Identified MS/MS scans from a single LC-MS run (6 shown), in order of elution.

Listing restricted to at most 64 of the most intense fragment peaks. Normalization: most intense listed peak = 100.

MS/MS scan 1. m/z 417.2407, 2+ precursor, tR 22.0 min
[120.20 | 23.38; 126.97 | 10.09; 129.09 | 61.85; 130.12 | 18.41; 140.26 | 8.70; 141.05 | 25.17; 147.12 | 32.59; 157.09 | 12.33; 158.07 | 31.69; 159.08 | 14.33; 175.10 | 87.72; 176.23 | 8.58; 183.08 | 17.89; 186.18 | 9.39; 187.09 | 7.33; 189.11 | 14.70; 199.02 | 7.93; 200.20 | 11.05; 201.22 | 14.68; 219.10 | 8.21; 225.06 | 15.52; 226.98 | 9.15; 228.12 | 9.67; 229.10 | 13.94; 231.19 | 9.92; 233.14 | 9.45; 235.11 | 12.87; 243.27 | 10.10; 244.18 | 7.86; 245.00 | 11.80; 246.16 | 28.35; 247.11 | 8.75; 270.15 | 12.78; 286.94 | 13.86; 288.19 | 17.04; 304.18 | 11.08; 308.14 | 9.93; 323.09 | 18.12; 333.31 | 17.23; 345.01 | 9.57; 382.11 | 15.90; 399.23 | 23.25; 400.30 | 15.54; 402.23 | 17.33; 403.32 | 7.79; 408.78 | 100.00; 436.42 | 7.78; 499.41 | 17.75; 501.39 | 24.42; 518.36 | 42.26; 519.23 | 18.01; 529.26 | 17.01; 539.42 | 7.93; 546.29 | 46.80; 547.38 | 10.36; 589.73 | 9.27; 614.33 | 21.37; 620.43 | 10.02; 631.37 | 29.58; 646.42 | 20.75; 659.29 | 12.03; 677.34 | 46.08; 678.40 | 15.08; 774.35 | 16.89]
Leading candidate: RGGQFIR (fairly high)
Assignments:
[120.20 | 23.38 (F immonium); 126.97 | 10.09 (?); 129.09 | 61.85 (a1); 130.12 | 18.41 (?); 140.26 | 8.70 (?); 141.05 | 25.17 (?); 147.12 | 32.59 (?); 157.09 | 12.33 (y1-18); 158.07 | 31.69 (y1-17); 159.08 | 14.33 (?); 175.10 | 87.72 (y1); 176.23 | 8.58 (?); 183.08 | 17.89 (?); 186.18 | 9.39 (a2); 187.09 | 7.33 (?); 189.11 | 14.70 (?); 199.02 | 7.93 (?); 200.20 | 11.05 (?); 201.22 | 14.68 (?); 219.10 | 8.21 (?); 225.06 | 15.52 (?); 226.98 | 9.15 (?); 228.12 | 9.67 (?); 229.10 | 13.94 (?); 231.19 | 9.92 (?); 233.14 | 9.45 (?); 235.11 | 12.87 (?); 243.27 | 10.10 (?); 244.18 | 7.86 (?); 245.00 | 11.80 (?); 246.16 | 28.35 (?); 247.11 | 8.75 (?); 270.15 | 12.78 (y2-18); 286.94 | 13.86 (?); 288.19 | 17.04 (y2); 304.18 | 11.08 (?); 308.14 | 9.93 (?); 323.09 | 18.12 (?); 333.31 | 17.23 (?); 345.01 | 9.57 (?); 382.11 | 15.90 (?); 399.23 | 23.25 (b4); 400.30 | 15.54 (?); 402.23 | 17.33 (?); 403.32 | 7.79 (?); 408.78 | 100.00 (?); 436.42 | 7.78 (?); 499.41 | 17.75 (?); 501.39 | 24.42 (?); 518.36 | 42.26 (?); 519.23 | 18.01 (?); 529.26 | 17.01 (b5-17); 539.42 | 7.93 (?); 546.29 | 46.80 (b5); 547.38 | 10.36 (b5 isotope); 589.73 | 9.27 (?); 614.33 | 21.37 (?); 620.43 | 10.02 (y5); 631.37 | 29.58 (?); 646.42 | 20.75 (?); 659.29 | 12.03 (b6); 677.34 | 46.08 (y6); 678.40 | 15.08 (y6 isotope); 774.35 | 16.89 (?)]

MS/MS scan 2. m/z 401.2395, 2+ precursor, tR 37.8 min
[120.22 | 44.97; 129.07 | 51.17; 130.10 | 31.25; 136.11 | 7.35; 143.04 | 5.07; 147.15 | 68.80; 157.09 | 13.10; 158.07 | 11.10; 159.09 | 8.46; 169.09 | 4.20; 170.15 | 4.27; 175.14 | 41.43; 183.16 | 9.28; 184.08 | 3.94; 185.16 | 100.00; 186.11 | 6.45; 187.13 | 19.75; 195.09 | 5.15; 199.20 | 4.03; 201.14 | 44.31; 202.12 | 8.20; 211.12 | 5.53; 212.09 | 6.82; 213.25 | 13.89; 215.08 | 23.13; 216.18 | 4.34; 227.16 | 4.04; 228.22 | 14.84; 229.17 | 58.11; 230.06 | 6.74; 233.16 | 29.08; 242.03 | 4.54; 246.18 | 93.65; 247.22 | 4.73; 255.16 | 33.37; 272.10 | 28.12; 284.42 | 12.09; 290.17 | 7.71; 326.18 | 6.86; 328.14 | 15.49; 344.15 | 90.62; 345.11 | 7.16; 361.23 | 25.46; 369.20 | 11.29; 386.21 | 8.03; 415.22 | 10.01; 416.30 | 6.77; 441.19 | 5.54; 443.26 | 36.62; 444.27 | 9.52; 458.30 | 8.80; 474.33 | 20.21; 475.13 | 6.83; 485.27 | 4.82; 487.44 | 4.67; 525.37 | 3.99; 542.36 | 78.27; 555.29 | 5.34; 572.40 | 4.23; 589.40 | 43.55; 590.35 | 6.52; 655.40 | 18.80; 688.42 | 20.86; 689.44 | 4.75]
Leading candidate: IVDLDVK (high)
Assignments:
[120.22 | 44.97 (?); 129.07 | 51.17 (y1-18); 130.10 | 31.25 (?); 136.11 | 7.35 (?); 143.04 | 5.07 (?); 147.15 | 68.80 (y1); 157.09 | 13.10 (?); 158.07 | 11.10 (?); 159.09 | 8.46 (?); 169.09 | 4.20 (?); 170.15 | 4.27 (?); 175.14 | 41.43 (?); 183.16 | 9.28 (?); 184.08 | 3.94 (?); 185.16 | 100.00 (a2); 186.11 | 6.45 (?); 187.13 | 19.75 (?); 195.09 | 5.15 (b2-18); 199.20 | 4.03 (?); 201.14 | 44.31 (?); 202.12 | 8.20 (?); 211.12 | 5.53 (?); 212.09 | 6.82 (?); 213.25 | 13.89 (b2); 215.08 | 23.13 (?); 216.18 | 4.34 (?); 227.16 | 4.04 (?); 228.22 | 14.84 (y2-18); 229.17 | 58.11 (?); 230.06 | 6.74 (?); 233.16 | 29.08 (?); 242.03 | 4.54 (?); 246.18 | 93.65 (y2); 247.22 | 4.73 (?); 255.16 | 33.37 (?); 272.10 | 28.12 (?); 284.42 | 12.09 (?); 290.17 | 7.71 (?); 326.18 | 6.86 (?); 328.14 | 15.49 (b3); 344.15 | 90.62 (?); 345.11 | 7.16 (?); 361.23 | 25.46 (y3); 369.20 | 11.29 (?); 386.21 | 8.03 (?); 415.22 | 10.01 (?); 416.30 | 6.77 (?); 441.19 | 5.54 (?); 443.26 | 36.62 (?); 444.27 | 9.52 (?); 458.30 | 8.80 (?); 474.33 | 20.21 (y4); 475.13 | 6.83 (?); 485.27 | 4.82 (?); 487.44 | 4.67 (?); 525.37 | 3.99 (?); 542.36 | 78.27 (?); 555.29 | 5.34 (?); 572.40 | 4.23 (y5-17); 589.40 | 43.55 (y5); 590.35 | 6.52 (y5 isotope); 655.40 | 18.80 (b6); 688.42 | 20.86 (y6); 689.44 | 4.75 (y6 isotope)]

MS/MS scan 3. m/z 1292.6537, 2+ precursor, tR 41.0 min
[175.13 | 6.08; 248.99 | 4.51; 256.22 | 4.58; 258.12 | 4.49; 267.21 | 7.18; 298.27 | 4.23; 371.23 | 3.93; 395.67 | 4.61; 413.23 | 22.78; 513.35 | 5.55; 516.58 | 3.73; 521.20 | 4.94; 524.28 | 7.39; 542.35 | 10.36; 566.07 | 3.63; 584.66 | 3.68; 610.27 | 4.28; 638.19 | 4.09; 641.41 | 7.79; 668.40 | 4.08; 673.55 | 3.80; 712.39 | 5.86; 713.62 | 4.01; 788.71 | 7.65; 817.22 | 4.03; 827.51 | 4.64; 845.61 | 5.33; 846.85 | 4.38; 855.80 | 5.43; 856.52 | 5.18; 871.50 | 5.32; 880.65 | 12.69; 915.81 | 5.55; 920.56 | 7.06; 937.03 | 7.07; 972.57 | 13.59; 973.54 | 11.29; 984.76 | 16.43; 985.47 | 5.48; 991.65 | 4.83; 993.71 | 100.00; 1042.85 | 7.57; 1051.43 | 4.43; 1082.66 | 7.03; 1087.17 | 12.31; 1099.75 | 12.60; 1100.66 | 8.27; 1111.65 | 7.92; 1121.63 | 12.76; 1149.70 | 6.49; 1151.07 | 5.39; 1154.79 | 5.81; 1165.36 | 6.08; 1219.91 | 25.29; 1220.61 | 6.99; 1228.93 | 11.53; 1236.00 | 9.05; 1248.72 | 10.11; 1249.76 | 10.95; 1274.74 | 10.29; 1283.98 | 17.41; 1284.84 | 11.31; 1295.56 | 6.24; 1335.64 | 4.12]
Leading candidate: LAAVEDPAEREALHEQLAVEHEK (high)
Assignments:
[175.13 | 6.08 (?); 248.99 | 4.51 (?); 256.22 | 4.58 (b3); 258.12 | 4.49 (y2-18); 267.21 | 7.18 (?); 298.27 | 4.23 (?); 371.23 | 3.93 (?); 395.67 | 4.61 (?); 413.23 | 22.78 (y3); 513.35 | 5.55 (?); 516.58 | 3.73 (?); 521.20 | 4.94 (?); 524.28 | 7.39 (y4-18); 542.35 | 10.36 (y4); 566.07 | 3.63 (?); 584.66 | 3.68 (?); 610.27 | 4.28 (?); 638.19 | 4.09 (?); 641.41 | 7.79 (y5); 668.40 | 4.08 (a7); 673.55 | 3.80 (?); 712.39 | 5.86 (y6); 713.62 | 4.01 (?); 788.71 | 7.65 (?); 817.22 | 4.03 (?); 827.51 | 4.64 (?); 845.61 | 5.33 (?); 846.85 | 4.38 (?); 855.80 | 5.43 (?); 856.52 | 5.18 (?); 871.50 | 5.32 (?); 880.65 | 12.69 (b16^2); 915.81 | 5.55 (?); 920.56 | 7.06 (?); 937.03 | 7.07 (?); 972.57 | 13.59 (b18^2); 973.54 | 11.29 (?); 984.76 | 16.43 (y17-18^2); 985.47 | 5.48 (?); 991.65 | 4.83 (?); 993.71 | 100.00 (y17^2); 1042.85 | 7.57 (?); 1051.43 | 4.43 (?); 1082.66 | 7.03 (y9); 1087.17 | 12.31 (?); 1099.75 | 12.60 (?); 1100.66 | 8.27 (?); 1111.65 | 7.92 (?); 1121.63 | 12.76 (?); 1149.70 | 6.49 (?); 1151.07 | 5.39 (?); 1154.79 | 5.81 (?); 1165.36 | 6.08 (y20^2); 1219.91 | 25.29 (y10 or b22^2); 1220.61 | 6.99 (?); 1228.93 | 11.53 (?); 1236.00 | 9.05 (?); 1248.72 | 10.11 (?); 1249.76 | 10.95 (?); 1274.74 | 10.29 (?); 1283.98 | 17.41 (prec-18^2); 1284.84 | 11.31 (?); 1295.56 | 6.24 (?); 1335.64 | 4.12 (?)]

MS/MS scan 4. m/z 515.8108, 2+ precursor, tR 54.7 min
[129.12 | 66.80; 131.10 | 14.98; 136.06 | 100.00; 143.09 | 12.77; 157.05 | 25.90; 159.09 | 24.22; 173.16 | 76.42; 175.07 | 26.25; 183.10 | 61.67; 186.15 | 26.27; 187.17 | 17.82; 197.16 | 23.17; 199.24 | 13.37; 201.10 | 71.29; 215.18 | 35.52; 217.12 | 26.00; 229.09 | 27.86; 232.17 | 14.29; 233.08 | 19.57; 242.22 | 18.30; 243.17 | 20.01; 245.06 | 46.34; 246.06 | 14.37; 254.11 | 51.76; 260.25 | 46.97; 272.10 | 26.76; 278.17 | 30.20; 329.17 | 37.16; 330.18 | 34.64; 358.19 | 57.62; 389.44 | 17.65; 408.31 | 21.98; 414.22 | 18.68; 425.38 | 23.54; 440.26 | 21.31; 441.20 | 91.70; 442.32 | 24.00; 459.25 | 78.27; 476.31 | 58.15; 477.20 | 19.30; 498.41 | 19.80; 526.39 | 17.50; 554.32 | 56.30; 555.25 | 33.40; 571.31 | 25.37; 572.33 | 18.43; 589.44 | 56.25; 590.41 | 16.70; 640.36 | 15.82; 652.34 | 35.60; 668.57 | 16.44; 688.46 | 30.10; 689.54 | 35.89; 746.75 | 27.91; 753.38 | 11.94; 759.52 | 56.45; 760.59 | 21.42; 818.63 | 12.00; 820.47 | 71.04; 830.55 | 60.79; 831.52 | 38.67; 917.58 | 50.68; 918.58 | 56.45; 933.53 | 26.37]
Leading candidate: ISAAVISELK (high)
Assignments:
[129.12 | 66.80 (y1-18); 131.10 | 14.98 (?); 136.06 | 100.00 (?); 143.09 | 12.77 (?); 157.05 | 25.90 (?); 159.09 | 24.22 (?); 173.16 | 76.42 (a2); 175.07 | 26.25 (?); 183.10 | 61.67 (b2-18); 186.15 | 26.27 (?); 187.17 | 17.82 (?); 197.16 | 23.17 (?); 199.24 | 13.37 (?); 201.10 | 71.29 (b2); 215.18 | 35.52 (?); 217.12 | 26.00 (?); 229.09 | 27.86 (?); 232.17 | 14.29 (?); 233.08 | 19.57 (?); 242.22 | 18.30 (y2-18); 243.17 | 20.01 (y2-17); 245.06 | 46.34 (?); 246.06 | 14.37 (?); 254.11 | 51.76 (b3-18); 260.25 | 46.97 (y2); 272.10 | 26.76 (b3); 278.17 | 30.20 (?); 329.17 | 37.16 (?); 330.18 | 34.64 (?); 358.19 | 57.62 (?); 389.44 | 17.65 (?); 408.31 | 21.98 (?); 414.22 | 18.68 (?); 425.38 | 23.54 (?); 440.26 | 21.31 (?); 441.20 | 91.70 (?); 442.32 | 24.00 (?); 459.25 | 78.27 (y9^2 or y4-17); 476.31 | 58.15 (y4); 477.20 | 19.30 (y4 isotope); 498.41 | 19.80 (?); 526.39 | 17.50 (?); 554.32 | 56.30 (?); 555.25 | 33.40 (?); 571.31 | 25.37 (?); 572.33 | 18.43 (?); 589.44 | 56.25 (y5); 590.41 | 16.70 (y5 isotope); 640.36 | 15.82 (?); 652.34 | 35.60 (?); 668.57 | 16.44 (?); 688.46 | 30.10 (y6); 689.54 | 35.89 (?); 746.75 | 27.91 (?); 753.38 | 11.94 (b8-18); 759.52 | 56.45 (y7); 760.59 | 21.42 (y7 isotope); 818.63 | 12.00 (?); 820.47 | 71.04 (?); 830.55 | 60.79 (y8); 831.52 | 38.67 (y8 isotope); 917.58 | 50.68 (y9); 918.58 | 56.45 (?); 933.53 | 26.37 (?)]

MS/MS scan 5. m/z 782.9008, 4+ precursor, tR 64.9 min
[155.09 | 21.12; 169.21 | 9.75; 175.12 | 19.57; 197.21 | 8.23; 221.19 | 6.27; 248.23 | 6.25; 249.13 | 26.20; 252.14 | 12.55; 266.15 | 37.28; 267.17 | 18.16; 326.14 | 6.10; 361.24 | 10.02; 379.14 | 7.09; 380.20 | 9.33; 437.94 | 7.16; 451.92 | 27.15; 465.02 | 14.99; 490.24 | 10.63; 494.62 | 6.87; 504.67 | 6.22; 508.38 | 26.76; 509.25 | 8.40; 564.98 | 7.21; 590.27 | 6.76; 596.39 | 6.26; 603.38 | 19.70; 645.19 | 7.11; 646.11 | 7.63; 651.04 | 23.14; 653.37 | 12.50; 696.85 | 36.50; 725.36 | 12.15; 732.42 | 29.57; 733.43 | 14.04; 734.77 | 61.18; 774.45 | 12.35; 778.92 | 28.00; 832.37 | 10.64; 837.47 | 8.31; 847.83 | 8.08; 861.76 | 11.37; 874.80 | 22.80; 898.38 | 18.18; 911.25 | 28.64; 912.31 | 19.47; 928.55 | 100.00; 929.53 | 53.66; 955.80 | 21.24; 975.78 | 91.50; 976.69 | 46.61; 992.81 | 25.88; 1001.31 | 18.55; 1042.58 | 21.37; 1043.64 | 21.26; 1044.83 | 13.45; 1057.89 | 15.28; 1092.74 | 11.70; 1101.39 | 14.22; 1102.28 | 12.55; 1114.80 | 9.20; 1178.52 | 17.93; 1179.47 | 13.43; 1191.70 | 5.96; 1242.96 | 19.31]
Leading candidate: HQLEHEQILPRPGWVEHNPVEIWER (high)
Assignments:
[155.09 | 21.12 (?); 169.21 | 9.75 (?); 175.12 | 19.57 (y1); 197.21 | 8.23 (?); 221.19 | 6.27 (?); 248.23 | 6.25 (b2-18); 249.13 | 26.20 (b2-17); 252.14 | 12.55 (?); 266.15 | 37.28 (b2); 267.17 | 18.16 (?); 326.14 | 6.10 (?); 361.24 | 10.02 (b3-18); 379.14 | 7.09 (b3); 380.20 | 9.33 (?); 437.94 | 7.16 (?); 451.92 | 27.15 (b7^2); 465.02 | 14.99 (y7^2); 490.24 | 10.63 (y3); 494.62 | 6.87 (?); 504.67 | 6.22 (?); 508.38 | 26.76 (b4 or b8^2); 509.25 | 8.40 (?); 564.98 | 7.21 (b9^2); 590.27 | 6.76 (y9^2); 596.39 | 6.26 (?); 603.38 | 19.70 (y4); 645.19 | 7.11 (?); 646.11 | 7.63 (?); 651.04 | 23.14 (b16^3); 653.37 | 12.50 (?); 696.85 | 36.50 (b17^3); 725.36 | 12.15 (?); 732.42 | 29.57 (y5); 733.43 | 14.04 (y5 isotope); 734.77 | 61.18 (b18^3); 774.45 | 12.35 (b6); 778.92 | 28.00 (?); 832.37 | 10.64 (?); 837.47 | 8.31 (?); 847.83 | 8.08 (?); 861.76 | 11.37 (b14^2); 874.80 | 22.80 (?); 898.38 | 18.18 (?); 911.25 | 28.64 (b15^2); 912.31 | 19.47 (?); 928.55 | 100.00 (y7); 929.53 | 53.66 (y7 isotope); 955.80 | 21.24 (?); 975.78 | 91.50 (b16^2); 976.69 | 46.61 (?); 992.81 | 25.88 (?); 1001.31 | 18.55 (y16^2); 1042.58 | 21.37 (y8); 1043.64 | 21.26 (?); 1044.83 | 13.45 (?); 1057.89 | 15.28 (y17^2); 1092.74 | 11.70 (?); 1101.39 | 14.22 (b18^2); 1102.28 | 12.55 (?); 1114.80 | 9.20 (?); 1178.52 | 17.93 (y19^2); 1179.47 | 13.43 (?); 1191.70 | 5.96 (?); 1242.96 | 19.31 (y20^2)]

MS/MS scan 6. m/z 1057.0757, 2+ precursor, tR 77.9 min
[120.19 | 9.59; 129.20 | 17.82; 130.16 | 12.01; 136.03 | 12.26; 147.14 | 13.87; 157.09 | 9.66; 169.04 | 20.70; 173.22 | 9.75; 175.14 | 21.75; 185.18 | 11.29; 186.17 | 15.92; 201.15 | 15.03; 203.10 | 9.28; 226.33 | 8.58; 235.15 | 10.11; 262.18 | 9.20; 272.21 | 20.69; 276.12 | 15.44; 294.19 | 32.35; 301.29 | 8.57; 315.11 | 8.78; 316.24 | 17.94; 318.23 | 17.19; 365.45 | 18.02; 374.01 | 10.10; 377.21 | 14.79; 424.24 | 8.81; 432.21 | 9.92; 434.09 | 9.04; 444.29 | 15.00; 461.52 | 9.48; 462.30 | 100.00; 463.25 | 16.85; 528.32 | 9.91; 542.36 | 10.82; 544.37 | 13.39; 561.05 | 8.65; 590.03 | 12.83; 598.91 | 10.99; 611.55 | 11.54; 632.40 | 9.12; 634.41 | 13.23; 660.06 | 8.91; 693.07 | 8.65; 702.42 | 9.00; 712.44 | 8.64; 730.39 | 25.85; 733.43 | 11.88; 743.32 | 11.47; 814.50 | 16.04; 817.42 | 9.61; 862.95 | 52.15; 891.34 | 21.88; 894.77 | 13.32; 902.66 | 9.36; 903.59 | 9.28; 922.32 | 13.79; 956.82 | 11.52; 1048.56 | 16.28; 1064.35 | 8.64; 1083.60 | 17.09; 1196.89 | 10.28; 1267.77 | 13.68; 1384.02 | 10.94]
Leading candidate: SIAYHGTPQGALAITGIPAFK (high)
Assignments:
[120.19 | 9.59 (F immonium); 129.20 | 17.82 (y1-18); 130.16 | 12.01 (?); 136.03 | 12.26 (Y immonium); 147.14 | 13.87 (y1); 157.09 | 9.66 (?); 169.04 | 20.70 (?); 173.22 | 9.75 (a2); 175.14 | 21.75 (?); 185.18 | 11.29 (?); 186.17 | 15.92 (?); 201.15 | 15.03 (b2); 203.10 | 9.28 (?); 226.33 | 8.58 (?); 235.15 | 10.11 (?); 262.18 | 9.20 (?); 272.21 | 20.69 (b3); 276.12 | 15.44 (y2-18); 294.19 | 32.35 (y2); 301.29 | 8.57 (?); 315.11 | 8.78 (?); 316.24 | 17.94 (?); 318.23 | 17.19 (?); 365.45 | 18.02 (?); 374.01 | 10.10 (?); 377.21 | 14.79 (?); 424.24 | 8.81 (?); 432.21 | 9.92 (?); 434.09 | 9.04 (?); 444.29 | 15.00 (y4-18); 461.52 | 9.48 (?); 462.30 | 100.00 (y4); 463.25 | 16.85 (y4 isotope); 528.32 | 9.91 (?); 542.36 | 10.82 (b11^2 or y11-18^2); 544.37 | 13.39 (a5); 561.05 | 8.65 (?); 590.03 | 12.83 (?); 598.91 | 10.99 (?); 611.55 | 11.54 (?); 632.40 | 9.12 (y6); 634.41 | 13.23 (?); 660.06 | 8.91 (?); 693.07 | 8.65 (?); 702.42 | 9.00 (a7); 712.44 | 8.64 (b7-18); 730.39 | 25.85 (b7); 733.43 | 11.88 (y7); 743.32 | 11.47 (?); 814.50 | 16.04 (?); 817.42 | 9.61 (?); 862.95 | 52.15 (?); 891.34 | 21.88 (?); 894.77 | 13.32 (?); 902.66 | 9.36 (?); 903.59 | 9.28 (?); 922.32 | 13.79 (?); 956.82 | 11.52 (?); 1048.56 | 16.28 (?); 1064.35 | 8.64 (?); 1083.60 | 17.09 (b11); 1196.89 | 10.28 (?); 1267.77 | 13.68 (b13); 1384.02 | 10.94 (?)]

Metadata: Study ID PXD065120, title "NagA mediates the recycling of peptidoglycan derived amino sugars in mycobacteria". Source species: Mycolicibacterium smegmatis. Recorded for this sample: material: whole cells; medium: Middlebrook 7H9; time: mid-exponential phase (OD600 0.8); genotype: wild type. Protein cleavage by trypsin. Note that the instrument was Orbitrap Fusion. Fragment masses are of low resolution, good to about 0.5 m/z.